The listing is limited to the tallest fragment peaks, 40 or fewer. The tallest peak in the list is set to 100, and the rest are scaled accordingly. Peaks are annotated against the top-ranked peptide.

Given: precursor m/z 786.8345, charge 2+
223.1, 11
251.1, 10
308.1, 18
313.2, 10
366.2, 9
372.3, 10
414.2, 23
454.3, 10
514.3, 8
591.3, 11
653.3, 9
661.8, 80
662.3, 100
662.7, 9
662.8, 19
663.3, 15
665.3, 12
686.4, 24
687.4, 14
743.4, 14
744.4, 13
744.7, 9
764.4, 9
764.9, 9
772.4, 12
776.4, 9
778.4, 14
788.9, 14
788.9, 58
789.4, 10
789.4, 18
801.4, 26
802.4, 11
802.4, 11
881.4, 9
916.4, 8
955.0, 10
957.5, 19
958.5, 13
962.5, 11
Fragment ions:
m/z 686.4: y5
m/z 801.4: y6
m/z 957.5: y8
m/z 661.8: y11++
m/z 743.4: y12++
m/z 251.1: b2
m/z 414.2: b3
m/z 772.4: b7
m/z 223.1: a2
m/z 687.4: y5 isotope
m/z 802.4: y6 isotope
m/z 958.5: y8 isotope
Matches:
- SYYN[Deamidated]SGVDYNFSR	95%
Mods: deamidation on N4
Formula: C70H93N17O25
Precursor mass error: +1.0 ppm
Explained intensity: 36%
Bonds covered: 6 of 12
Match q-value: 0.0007
Taxon: Saccharomyces cerevisiae
Order not fixed by the main ion series: N4-S5, G6-V7, Y9-R13

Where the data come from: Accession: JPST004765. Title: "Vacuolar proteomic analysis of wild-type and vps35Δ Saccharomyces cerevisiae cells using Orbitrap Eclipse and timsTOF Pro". Sample species: Saccharomyces cerevisiae. Sample details: strain: BY4741; material: isolated vacuoles; genotype: vps35 deletion; time: stationary phase. Cleaved with trypsin. Expect fragment mass errors of up to 0.5 m/z.